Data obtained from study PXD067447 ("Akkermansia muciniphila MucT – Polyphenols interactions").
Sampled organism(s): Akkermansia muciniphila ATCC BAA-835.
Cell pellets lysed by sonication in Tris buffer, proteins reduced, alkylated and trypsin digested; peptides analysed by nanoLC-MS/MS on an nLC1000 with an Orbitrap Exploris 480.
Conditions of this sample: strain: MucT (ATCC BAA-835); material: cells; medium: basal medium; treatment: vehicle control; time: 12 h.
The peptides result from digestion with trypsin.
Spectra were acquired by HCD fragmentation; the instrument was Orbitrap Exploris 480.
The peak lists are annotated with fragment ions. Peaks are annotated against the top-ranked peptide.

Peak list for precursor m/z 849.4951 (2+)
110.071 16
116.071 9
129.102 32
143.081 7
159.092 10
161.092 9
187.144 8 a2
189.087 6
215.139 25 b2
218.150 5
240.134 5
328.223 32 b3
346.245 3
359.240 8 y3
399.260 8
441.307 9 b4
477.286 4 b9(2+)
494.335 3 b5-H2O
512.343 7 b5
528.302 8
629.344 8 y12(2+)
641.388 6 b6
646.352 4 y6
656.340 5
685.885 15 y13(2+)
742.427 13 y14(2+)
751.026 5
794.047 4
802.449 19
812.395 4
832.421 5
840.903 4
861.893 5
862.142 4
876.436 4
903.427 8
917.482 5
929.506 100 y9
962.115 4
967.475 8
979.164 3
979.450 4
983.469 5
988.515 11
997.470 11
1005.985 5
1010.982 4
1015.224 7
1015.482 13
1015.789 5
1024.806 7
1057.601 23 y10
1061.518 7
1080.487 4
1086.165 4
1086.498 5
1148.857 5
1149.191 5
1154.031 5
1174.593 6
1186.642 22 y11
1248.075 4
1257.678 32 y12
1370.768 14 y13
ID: TLIIAEKPSVATDLAR
How sure: very high
Alternatives: none in contention
Molecular formula: C75H132N20O24
Precursor error: +1.9 ppm
Backbone bonds with an ion: 9 of 15
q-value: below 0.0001
Protein's organism: Akkermansia muciniphila
Measured neutral mass: 1696.976 Da